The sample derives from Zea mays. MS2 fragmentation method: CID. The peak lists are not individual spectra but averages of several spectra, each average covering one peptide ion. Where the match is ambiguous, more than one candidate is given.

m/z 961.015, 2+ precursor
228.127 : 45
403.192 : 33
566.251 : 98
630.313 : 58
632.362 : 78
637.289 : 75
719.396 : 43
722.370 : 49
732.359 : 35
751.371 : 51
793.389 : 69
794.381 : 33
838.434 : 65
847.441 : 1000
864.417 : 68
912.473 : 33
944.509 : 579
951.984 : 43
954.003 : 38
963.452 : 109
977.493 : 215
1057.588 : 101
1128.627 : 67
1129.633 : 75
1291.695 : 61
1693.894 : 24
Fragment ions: {"y5+": 632.362, "y6+": 719.396, "y7+": 847.441, "y8+": 944.509, "y9+": 1057.588, "y10+": 1128.627, "y11+": 1291.695, "y15+": 1693.894, "b2+": 228.127, "b6+": 630.313, "b7+": 793.389, "b8+": 864.417, "b9+": 977.493, "y15-H2O++": 838.434, "precursor-H2O++": 951.984, "int(PGTF)": 403.192, "int(PGTFY)": 566.251, "int(PGTFYA)": 637.289, "b7+ M+1": 794.381, "y10+ M+1": 1129.633}
Proposed peptide: VQPGTFYALPQSPQLFK
Confidence: high, 99%
Runners-up: none found
Elemental formula: C92H137N21O24
Monoisotopic mass: 1920.0145 Da
Cleavages seen: 8 of 16
Order not shown by the fragments: V1-Q2, P3-F6, P13-K17